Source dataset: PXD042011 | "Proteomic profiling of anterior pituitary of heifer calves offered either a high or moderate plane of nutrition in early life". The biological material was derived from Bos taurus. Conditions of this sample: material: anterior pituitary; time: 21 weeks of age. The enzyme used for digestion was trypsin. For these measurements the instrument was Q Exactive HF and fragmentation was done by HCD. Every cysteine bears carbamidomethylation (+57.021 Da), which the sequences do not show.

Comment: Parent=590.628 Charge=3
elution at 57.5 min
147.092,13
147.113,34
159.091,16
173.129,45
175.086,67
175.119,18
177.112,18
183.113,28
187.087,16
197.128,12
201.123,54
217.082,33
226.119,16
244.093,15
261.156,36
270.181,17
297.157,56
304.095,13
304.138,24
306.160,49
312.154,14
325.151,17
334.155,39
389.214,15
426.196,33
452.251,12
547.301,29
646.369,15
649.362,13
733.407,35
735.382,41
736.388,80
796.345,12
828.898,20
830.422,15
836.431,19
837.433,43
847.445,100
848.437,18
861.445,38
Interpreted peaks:
147.113	y1
261.156	y2
389.214	y3
649.362	y5
861.445	y7
828.898	y14++
201.123	b2
183.113	b2-H2O
312.154	b3-H2O
173.129	a2
Top candidate: ISEVDLDHPDLFQNK
Probability correct: 0.99
Next best: none
Modified residues: none; Chemical formula: C78H120N20O27; Calculated mass: 1768.8632 Da; Backbone bonds with an ion: 7 of 14; Species: Bos taurus; Termini: one end was not made by the enzyme; Order taken from the database: E3-H8, P9-D10, L11-F12